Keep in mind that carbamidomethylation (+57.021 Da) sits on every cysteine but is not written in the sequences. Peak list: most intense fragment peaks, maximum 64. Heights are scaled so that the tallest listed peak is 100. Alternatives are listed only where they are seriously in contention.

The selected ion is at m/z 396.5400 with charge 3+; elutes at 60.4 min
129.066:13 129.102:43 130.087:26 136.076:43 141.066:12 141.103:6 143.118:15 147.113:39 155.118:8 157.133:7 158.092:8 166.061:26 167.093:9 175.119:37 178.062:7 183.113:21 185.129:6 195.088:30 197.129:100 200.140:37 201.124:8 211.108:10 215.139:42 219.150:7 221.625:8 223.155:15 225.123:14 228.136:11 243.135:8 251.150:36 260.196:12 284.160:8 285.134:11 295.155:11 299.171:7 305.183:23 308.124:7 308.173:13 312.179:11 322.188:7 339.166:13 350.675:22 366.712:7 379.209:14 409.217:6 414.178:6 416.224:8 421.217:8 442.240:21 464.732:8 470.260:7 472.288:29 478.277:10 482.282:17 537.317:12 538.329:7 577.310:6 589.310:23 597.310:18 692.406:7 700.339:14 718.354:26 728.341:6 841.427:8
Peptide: ELNLEFHGTK (confident, 99%)
Calculated monoisotopic mass: 1186.5982 Da
Measured neutral mass: 1186.598 Da
Residues the ladder does not order: E1-L2, G8-T9
Peaks accounted for: 129.10 y1-H2O; 215.14 a2; 147.11 y1; 718.35 y6; 130.09 y1-NH3; 589.31 y5; 305.18 y3; 350.68 y6-H2O 2+; 442.24 y4; 225.12 b2-H2O; 700.34 y6-H2O; 339.17 b3-H2O; 295.16 y5 2+; 416.22 y7 2+; 464.73 y8-NH3 2+; 243.14 b2; 221.63 y4 2+; 470.26 b4; 414.18 EFH internal

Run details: Biological source: Bombyx mori. The sample: material: whole animal; time: egg, freshly laid (white); stage: egg. Proteolytic enzyme: trypsin. The mass spectrometer used was Orbitrap Exploris 480, with HCD as the fragmentation method.